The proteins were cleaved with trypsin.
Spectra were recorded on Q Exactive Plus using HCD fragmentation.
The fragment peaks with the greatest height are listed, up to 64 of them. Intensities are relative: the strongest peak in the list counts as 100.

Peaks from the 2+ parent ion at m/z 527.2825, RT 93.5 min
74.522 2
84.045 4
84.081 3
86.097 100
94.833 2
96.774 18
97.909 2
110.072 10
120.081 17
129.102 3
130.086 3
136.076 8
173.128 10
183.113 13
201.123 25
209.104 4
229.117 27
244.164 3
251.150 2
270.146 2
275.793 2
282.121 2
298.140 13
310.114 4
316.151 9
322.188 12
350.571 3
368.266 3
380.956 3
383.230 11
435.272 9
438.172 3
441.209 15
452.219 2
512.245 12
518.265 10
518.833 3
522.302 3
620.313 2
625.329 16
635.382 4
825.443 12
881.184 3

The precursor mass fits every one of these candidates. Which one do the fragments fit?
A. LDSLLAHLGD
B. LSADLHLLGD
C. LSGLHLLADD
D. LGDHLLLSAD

A
Ion matches (b and y): 6 for A, 1 for B, 1 for C and 0 for D.

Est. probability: 0.99
Fragment ions: {"L/I immonium": 86.10, "H immonium": 110.07, "a_2": 201.12, "int(AH)": 209.10, "b_2": 229.12, "int(HL)": 251.15, "b_3-H2O": 298.14, "b_3": 316.15, "int(LAH)": 322.19, "int(LLAH)": 435.27, "y_4": 441.21, "y_5": 512.25, "y_6": 625.33, "y_8": 825.44}